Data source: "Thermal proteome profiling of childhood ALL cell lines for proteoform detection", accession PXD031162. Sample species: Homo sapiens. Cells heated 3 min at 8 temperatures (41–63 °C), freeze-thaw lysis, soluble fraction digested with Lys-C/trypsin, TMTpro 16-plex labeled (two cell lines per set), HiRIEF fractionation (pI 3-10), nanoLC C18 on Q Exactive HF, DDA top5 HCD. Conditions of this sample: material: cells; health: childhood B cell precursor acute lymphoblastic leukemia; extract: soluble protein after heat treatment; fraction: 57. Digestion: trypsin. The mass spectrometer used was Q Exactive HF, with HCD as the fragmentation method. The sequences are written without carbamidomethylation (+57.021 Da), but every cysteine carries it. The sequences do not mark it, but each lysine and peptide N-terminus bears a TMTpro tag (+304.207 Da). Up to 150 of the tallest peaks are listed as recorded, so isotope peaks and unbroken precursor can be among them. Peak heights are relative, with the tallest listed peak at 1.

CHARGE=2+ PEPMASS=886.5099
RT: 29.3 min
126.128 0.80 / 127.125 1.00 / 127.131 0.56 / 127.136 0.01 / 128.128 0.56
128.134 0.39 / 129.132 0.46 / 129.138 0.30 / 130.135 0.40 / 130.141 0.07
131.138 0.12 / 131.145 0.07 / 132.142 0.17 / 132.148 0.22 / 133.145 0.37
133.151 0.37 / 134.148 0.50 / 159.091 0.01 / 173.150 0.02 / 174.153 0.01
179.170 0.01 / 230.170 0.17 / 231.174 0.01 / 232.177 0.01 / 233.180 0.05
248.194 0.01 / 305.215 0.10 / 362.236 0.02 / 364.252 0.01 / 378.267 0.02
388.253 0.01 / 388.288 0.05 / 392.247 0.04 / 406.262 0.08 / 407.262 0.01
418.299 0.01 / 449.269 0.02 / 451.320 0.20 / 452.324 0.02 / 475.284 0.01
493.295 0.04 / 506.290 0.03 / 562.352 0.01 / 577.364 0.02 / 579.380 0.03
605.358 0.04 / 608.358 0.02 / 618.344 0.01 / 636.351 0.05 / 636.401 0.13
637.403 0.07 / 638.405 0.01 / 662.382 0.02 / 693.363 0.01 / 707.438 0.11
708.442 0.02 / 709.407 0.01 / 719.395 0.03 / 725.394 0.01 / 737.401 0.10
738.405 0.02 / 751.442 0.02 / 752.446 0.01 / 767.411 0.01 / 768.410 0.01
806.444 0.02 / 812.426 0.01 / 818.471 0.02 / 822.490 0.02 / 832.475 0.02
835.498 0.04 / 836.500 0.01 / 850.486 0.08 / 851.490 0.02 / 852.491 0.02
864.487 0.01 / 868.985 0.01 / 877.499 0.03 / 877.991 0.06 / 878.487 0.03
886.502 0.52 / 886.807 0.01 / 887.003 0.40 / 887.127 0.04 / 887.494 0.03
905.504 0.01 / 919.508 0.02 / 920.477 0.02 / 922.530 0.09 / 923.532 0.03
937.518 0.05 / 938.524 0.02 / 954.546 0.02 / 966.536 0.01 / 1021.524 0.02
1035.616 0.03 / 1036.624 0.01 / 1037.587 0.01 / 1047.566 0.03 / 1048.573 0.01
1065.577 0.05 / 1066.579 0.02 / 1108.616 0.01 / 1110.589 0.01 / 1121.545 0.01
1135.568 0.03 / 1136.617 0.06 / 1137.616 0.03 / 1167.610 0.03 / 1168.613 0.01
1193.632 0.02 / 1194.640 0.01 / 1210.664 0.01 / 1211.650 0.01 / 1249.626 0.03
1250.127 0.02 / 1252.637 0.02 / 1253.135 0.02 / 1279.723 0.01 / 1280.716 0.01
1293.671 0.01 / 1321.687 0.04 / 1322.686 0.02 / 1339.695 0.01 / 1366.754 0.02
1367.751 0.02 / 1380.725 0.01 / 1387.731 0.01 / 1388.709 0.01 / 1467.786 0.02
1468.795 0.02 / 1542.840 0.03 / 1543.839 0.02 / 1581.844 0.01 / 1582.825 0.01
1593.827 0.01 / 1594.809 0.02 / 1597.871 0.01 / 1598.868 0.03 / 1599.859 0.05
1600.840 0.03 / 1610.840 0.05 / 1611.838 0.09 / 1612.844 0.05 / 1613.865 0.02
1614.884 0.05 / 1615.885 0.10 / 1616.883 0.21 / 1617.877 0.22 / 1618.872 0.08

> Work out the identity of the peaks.
451.320 y1+, 579.380 y2+, 636.401 y3+, 707.438 y4+, 835.498 y5+, 922.530 y6+, 1035.616 y7+, 1279.723 y9+, 1366.754 y10+, 406.262 b1+, 493.295 b2+, 636.351 b3+, 737.401 b4+, 850.486 b5+, 937.518 b6+, 1065.577 b7+, 1136.617 b8+, 1193.632 b9+, 1321.687 b10+, 562.352 y2-NH3+, 818.471 y5-NH3+, 905.504 y6-NH3+, 475.284 b2-H2O+, 618.344 b3-H2O+, 719.395 b4-H2O+, 832.475 b5-H2O+, 919.508 b6-H2O+, 1047.566 b7-H2O+, 378.267 a1+, 608.358 a3+, 709.407 a4+, 822.490 a5+, 1037.587 a7+, 1108.616 a8+, 877.499 precursor-H2O++, 877.991 precursor-NH3++, 886.502 precursor++, 305.215 intact tag, 126.128 reporter ion, 127.125 reporter ion, 127.131 reporter ion, 127.136 reporter ion, 128.128 reporter ion, 128.134 reporter ion, 129.132 reporter ion, 129.138 reporter ion, 130.135 reporter ion, 130.141 reporter ion, 131.138 reporter ion, 131.145 reporter ion, 132.142 reporter ion, 132.148 reporter ion, 133.145 reporter ion, 133.151 reporter ion, 134.148 reporter ion, 407.262 b1+ M+1, 452.324 y1+ M+1, 637.403 y3+ M+1, 638.405 y3+ M+2, 708.442 y4+ M+1, 738.405 b4+ M+1, 836.500 y5+ M+1, 851.490 b5+ M+1, 852.491 b5+ M+2, 878.487 precursor-NH3++ M+1, 887.003 precursor++ M+1, 923.532 y6+ M+1, 938.524 b6+ M+1, 1036.624 y7+ M+1, 1048.573 b7-H2O+ M+1, 1066.579 b7+ M+1, 1137.616 b8+ M+1, 1194.640 b9+ M+1, 1280.716 y9+ M+1, 1322.686 b10+ M+1, 1367.751 y10+ M+1

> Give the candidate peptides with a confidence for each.
TSE[Methyl]TLSQAGQK
Confidence: 90%
Alternatives: none in contention

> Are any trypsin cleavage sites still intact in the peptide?
No missed cleavages.

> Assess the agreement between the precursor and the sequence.
That is an error of +4.5 ppm, since the calculated m/z is 886.5059.

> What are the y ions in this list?
y1, y2, y3, y4, y5, y6, y7, y9 and y10.